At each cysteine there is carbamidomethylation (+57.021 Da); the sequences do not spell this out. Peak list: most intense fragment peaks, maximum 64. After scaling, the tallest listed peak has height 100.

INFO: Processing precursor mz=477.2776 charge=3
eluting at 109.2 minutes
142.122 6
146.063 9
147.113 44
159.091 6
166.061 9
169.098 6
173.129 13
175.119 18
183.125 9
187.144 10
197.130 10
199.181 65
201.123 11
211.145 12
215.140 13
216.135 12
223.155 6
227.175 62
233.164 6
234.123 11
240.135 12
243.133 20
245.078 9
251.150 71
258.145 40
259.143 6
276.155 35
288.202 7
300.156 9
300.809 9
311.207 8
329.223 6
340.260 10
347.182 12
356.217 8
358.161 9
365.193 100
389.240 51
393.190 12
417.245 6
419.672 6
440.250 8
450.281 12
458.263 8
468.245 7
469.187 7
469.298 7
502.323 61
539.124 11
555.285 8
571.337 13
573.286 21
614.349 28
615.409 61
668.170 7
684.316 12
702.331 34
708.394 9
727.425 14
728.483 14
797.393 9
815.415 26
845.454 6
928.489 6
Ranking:
1. SKLEDEILLLEK (confidence 0.99)
Precursor error: +2.4 ppm | Protein match: Melanoma inhibitory activity protein 2 (Mia2, A0A8I5ZSK4) | Location: 743-754
Fragment ions: y(5)+ at 615.409; y(4)+ at 502.323; y(3)+ at 389.240; y(1)+ at 147.113; y(2)-H2O+ at 258.145; y(2)+ at 276.155; b(6)+ at 702.331; b(7)+ at 815.415; b(5)+ at 573.286; y(6)+ at 728.483; b(6)-H2O+ at 684.316; b(2)+ at 216.135; int(ILL) at 340.260; int(LED) at 358.161; b(7)-H2O+ at 797.393; int(EIL) at 356.217; b(4)+ at 458.263; b(5)-H2O+ at 555.285; b(4)-H2O+ at 440.250; b(3)-H2O+ at 311.207; b(8)+ at 928.489; b(3)+ at 329.223

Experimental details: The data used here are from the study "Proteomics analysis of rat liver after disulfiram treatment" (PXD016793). The sample comes from Rattus norvegicus. Experimental condition: strain: Sprague-Dawley; material: liver; treatment: disulfiram; dose: 100 mg/kg body weight; medium: standard diet; time: 12 weeks. The digest was prepared with trypsin. Acquired on Q Exactive with HCD.